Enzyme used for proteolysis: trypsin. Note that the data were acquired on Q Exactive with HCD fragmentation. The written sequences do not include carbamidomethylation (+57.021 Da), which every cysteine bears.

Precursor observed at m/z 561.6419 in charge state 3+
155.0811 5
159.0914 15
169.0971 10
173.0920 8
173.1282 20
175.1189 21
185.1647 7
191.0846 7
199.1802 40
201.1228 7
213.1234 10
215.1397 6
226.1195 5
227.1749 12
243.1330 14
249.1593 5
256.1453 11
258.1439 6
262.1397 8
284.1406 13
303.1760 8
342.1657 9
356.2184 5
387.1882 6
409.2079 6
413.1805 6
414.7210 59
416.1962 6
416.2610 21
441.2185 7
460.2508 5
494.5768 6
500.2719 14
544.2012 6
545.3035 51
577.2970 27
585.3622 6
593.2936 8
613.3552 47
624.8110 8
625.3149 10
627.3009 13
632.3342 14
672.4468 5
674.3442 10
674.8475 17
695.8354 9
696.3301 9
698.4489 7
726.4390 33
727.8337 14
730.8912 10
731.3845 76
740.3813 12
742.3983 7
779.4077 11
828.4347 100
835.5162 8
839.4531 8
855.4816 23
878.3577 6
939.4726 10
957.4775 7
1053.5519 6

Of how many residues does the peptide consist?
It has 13 residues.

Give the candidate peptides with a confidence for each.
KEELLLEPWELQR
Certainty: 99%

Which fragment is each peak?
  159.0914 imm W
  175.1189 y(1)
  199.1802 internal-LL-28
  215.1397 internal-EL-28
  227.1749 internal-LL
  243.1330 internal-EL
  256.1453 internal-PW-28
  258.1439 b(2)
  284.1406 internal-PW
  303.1760 y(2)
  356.2184 internal-ELL
  387.1882 b(3)
  413.1805 internal-EPW
  414.7210 y(6)(2+)
  416.2610 y(3)
  500.2719 b(4)
  545.3035 y(4)
  585.3622 a(5)
  613.3552 b(5)
  698.4489 a(6)
  726.4390 b(6)
  731.3845 y(5)
  828.4347 y(6)
  855.4816 b(7)
  939.4726 y(7)-18
  957.4775 y(7)

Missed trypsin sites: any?
Uncut after K1; total 1.